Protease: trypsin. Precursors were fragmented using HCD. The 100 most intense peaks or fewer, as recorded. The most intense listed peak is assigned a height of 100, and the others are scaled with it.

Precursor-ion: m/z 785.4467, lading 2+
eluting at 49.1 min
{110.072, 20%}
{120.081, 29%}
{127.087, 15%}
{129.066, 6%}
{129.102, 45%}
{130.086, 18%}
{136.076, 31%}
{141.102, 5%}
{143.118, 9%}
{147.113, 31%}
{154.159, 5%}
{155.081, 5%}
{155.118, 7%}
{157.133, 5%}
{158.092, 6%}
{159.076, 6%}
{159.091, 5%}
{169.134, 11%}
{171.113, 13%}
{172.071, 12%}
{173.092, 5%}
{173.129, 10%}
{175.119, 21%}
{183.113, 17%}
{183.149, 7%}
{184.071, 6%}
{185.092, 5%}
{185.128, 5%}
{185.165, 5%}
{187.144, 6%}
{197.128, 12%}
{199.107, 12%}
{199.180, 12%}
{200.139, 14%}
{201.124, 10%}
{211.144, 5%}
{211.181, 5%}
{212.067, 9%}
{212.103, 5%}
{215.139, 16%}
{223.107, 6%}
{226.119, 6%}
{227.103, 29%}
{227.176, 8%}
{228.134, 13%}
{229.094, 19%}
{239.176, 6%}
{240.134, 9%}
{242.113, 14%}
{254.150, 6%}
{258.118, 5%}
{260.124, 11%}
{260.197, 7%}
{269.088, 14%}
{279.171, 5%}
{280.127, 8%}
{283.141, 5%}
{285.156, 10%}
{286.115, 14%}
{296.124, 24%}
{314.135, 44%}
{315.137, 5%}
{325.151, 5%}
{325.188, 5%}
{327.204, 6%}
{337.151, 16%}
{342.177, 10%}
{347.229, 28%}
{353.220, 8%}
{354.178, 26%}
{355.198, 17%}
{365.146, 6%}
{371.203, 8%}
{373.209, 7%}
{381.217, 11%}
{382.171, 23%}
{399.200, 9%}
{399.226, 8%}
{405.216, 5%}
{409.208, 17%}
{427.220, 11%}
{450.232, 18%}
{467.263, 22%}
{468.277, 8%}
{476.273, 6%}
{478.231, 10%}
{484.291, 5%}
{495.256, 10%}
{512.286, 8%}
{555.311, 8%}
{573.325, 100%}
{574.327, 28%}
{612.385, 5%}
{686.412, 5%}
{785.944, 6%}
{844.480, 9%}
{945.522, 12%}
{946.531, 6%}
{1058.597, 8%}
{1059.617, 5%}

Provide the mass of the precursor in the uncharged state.
The neutral mass is 1568.879 Da, from (m/z − 1.00728) × 2.

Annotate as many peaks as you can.
573.325 → y_5
129.102 → y_1-H2O
314.135 → PES internal
147.113 → y_1
347.229 → y_3
574.327 → y_5 13C
296.124 → PES-H2O internal
382.171 → b_4-NH3
130.086 → y_1-NH3
242.113 → TGT-H2O internal
286.115 → GNN internal
171.113 → b_2
945.522 → y_9
427.220 → IPES internal
260.124 → TGT internal
342.177 → NNL internal
285.156 → b_3
495.256 → b_5-NH3
143.118 → a_2
844.480 → y_8
399.200 → b_4
1058.597 → y_10
371.203 → a_4
512.286 → b_5
555.311 → y_5-H2O
260.197 → y_2
373.209 → LTGT internal
476.273 → y_4
946.531 → y_9 13C
686.412 → y_6
315.137 → PES internal 13C
484.291 → a_5

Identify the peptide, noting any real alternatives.
LGNNLLTGTIPESIK
Conf.: 0.99
Lower-ranked matches: none in contention